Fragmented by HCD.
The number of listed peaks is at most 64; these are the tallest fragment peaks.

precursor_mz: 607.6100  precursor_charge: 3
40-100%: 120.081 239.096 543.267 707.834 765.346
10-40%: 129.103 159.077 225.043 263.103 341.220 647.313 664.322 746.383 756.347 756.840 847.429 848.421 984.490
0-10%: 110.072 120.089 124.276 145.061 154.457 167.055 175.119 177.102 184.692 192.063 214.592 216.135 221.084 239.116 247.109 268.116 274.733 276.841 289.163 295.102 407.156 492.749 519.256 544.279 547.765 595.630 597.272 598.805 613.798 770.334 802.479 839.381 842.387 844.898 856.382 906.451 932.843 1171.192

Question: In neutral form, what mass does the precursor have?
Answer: A neutral mass of 1819.808 Da follows from (m/z − 1.00728) × 3.

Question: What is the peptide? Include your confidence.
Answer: SGFDSTNQHTVQTENR (0.99)

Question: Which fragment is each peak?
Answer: Imm-F = 120.08, y12^2+ = 707.83, y13^2+ = 765.35, y5 = 647.31, y7 = 847.43, y13-17^2+ = 756.84, y6 = 746.38, y13-18^2+ = 756.35, FD internal = 263.10, y11^2+ = 664.32, y8 = 984.49, y4 = 519.26, Imm-H = 110.07, y9-18^2+ = 547.77, b2 = 145.06, y10^2+ = 613.80, y1 = 175.12, y8^2+ = 492.75, b4 = 407.16, HT internal = 239.12, y2 = 289.16